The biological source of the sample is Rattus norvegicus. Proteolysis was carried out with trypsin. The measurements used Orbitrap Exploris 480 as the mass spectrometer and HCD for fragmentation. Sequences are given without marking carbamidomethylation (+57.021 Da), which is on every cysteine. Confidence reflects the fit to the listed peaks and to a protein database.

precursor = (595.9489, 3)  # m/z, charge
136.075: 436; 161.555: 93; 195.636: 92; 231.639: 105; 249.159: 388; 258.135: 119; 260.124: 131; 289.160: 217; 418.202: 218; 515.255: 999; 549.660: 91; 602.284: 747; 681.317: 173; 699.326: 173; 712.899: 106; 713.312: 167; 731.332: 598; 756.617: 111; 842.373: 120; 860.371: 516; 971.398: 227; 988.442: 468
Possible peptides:
- YLTGTYVQEESPEGGR | 99%
Theoretical neutral mass: 1784.8217 Da | Precursor mass error: +1.8 ppm | Explained intensity: 91% | Bonds covered: 8 of 15 | Neutral mass: 1784.825 Da | Residues whose order the peaks leave open: Y1-Y6, G14-R16
Labelled peaks: 136.075 is imm. Y | 249.159 is a2 | 258.135 is y5++ | 260.124 is TGT internal | 289.160 is y3 | 418.202 is y4 | 515.255 is y5 | 602.284 is y6 | 681.317 is b6-H2O | 699.326 is b6 | 713.312 is y7-H2O | 731.332 is y7 | 842.373 is y8-H2O | 860.371 is y8 | 971.398 is y9-NH3 | 988.442 is y9